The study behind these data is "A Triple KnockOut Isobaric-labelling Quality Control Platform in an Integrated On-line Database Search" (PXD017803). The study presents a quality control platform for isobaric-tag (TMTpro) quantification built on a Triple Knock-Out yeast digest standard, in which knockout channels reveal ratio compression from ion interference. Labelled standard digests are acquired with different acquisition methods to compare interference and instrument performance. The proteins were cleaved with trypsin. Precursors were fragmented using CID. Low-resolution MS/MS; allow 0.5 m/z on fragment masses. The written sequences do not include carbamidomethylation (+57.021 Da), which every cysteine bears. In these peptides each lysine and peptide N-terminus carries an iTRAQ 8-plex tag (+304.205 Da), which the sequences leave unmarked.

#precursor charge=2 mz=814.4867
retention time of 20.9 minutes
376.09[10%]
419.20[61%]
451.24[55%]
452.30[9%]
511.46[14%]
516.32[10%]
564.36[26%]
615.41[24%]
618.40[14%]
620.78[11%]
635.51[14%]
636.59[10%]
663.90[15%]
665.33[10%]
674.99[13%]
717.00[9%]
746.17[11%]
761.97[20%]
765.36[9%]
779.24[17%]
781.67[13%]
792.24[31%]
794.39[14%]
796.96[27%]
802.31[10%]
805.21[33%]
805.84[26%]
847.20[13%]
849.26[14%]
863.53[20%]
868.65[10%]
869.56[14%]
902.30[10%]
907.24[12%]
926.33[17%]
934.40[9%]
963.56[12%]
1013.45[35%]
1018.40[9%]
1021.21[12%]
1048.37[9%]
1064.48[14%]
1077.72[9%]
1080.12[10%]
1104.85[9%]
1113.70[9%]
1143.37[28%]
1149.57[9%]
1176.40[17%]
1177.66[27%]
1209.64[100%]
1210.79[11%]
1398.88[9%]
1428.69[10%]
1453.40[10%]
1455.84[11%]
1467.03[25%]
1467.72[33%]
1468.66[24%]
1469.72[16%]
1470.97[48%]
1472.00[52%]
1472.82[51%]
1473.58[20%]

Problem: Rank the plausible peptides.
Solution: NPVSFNTLK
Confidence in the match: secure, 99%

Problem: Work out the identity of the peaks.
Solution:
- 451.24: y1+
- 564.36: y2+
- 665.33: y3+
- 779.24: y4+
- 926.33: y5+
- 1013.45: y6+
- 1209.64: y8+
- 419.20: b1+
- 516.32: b2+
- 615.41: b3+
- 849.26: b5+
- 963.56: b6+
- 1064.48: b7+
- 1177.66: b8+
- 805.21: precursor-H2O++
- 452.30: y1+ isotope
- 1210.79: y8+ isotope

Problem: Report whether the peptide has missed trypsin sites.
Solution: Zero missed sites.

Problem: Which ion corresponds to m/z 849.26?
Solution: m/z 849.26 = b5+; the first 5 residues (NPVSF), charge 1+.

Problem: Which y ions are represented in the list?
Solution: y1, y2, y3, y4, y5, y6 and y8.

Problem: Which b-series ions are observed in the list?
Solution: b1, b2, b3, b5, b6, b7 and b8.